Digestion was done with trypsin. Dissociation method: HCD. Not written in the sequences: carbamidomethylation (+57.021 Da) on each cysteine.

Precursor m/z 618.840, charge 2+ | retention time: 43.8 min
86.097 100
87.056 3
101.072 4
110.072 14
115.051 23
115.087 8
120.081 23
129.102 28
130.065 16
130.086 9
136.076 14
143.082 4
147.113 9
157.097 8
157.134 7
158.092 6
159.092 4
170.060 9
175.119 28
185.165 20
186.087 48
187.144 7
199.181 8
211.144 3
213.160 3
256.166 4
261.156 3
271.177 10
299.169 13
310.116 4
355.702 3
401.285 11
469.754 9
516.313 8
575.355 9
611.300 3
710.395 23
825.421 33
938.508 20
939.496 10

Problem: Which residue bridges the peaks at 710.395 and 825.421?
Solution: Peak-to-peak difference 115.026; matches aspartate (D), residue mass 115.027.

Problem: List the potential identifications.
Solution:
1) (+43.01)-AALLDGHDLLR (prob. 99%)

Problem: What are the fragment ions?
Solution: 86.097 imm L/I; 87.056 a1; 110.072 imm H; 115.051 b1; 158.092 a2; 175.119 y1; 186.087 b2; 271.177 a3; 299.169 b3; 310.116 internal DGH; 355.702 y6++; 401.285 y3; 469.754 y8++; 516.313 y4; 710.395 y6; 825.421 y7; 938.508 y8